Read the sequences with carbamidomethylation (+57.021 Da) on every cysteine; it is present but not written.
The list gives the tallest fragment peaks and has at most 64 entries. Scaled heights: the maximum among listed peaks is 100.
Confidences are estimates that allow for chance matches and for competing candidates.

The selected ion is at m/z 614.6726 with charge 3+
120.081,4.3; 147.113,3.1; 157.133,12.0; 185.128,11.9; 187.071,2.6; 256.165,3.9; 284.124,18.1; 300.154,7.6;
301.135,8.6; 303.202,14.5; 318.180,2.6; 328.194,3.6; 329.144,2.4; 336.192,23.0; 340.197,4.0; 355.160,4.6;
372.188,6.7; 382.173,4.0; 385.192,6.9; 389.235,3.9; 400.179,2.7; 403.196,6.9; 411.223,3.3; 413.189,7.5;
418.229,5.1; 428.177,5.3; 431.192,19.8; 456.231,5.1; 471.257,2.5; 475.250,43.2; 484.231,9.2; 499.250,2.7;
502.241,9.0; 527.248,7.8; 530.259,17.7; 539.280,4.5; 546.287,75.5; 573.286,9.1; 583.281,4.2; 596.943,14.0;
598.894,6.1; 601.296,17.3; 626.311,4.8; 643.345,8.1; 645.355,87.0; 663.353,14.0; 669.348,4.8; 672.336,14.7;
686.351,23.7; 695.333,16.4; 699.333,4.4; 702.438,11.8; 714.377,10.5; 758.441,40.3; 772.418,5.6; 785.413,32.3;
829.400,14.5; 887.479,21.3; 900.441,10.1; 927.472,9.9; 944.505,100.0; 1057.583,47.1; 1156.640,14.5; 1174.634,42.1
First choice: AIAPDAFVLGEIVAGDGVK [0.99]
Modified residues: none; Monoisotopic mass: 1840.9935 Da; Share of listed intensity explained: 65%; Bond coverage: 14 of 18; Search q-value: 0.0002; Protein: Phosphoribosylformylglycinamidine cyclo-ligase (PPAR00522_LOCUS17058, A0A7S0VJZ2); Residues: 342-360; Stretches of unproven order: A1-I2, P4-A6, G17-V18
Fragment ions: y10 (944.505); y7 (645.355); y6 (546.287); y11 (1057.583); y5 (475.250); y8 (758.441); b8 (785.413); b7 (686.351); y9 (887.479); internal PDAF (431.192); internal APD (284.124); internal PDAFV (530.259); y3 (303.202); a2 (157.133); b2 (185.128); y10-NH3 (927.472); internal PDAFVL (643.345); internal LGE (300.154); y4 (418.229); internal APDA (355.160); b6 (539.280); immonium F (120.081); b3 (256.165); y1 (147.113); internal DA (187.071); internal AFV (318.180); internal GDGV (329.144)

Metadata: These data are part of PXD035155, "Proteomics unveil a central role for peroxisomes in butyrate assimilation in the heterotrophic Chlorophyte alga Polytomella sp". Organism of origin: Polytomella sp. SAG 198.80. Sample details: strain: SAG 198.80; material: cells; medium: HAP medium with acetate (1 gC/L); time: exponential growth phase. The digesting enzyme was trypsin. MS instrument: Q Exactive HF.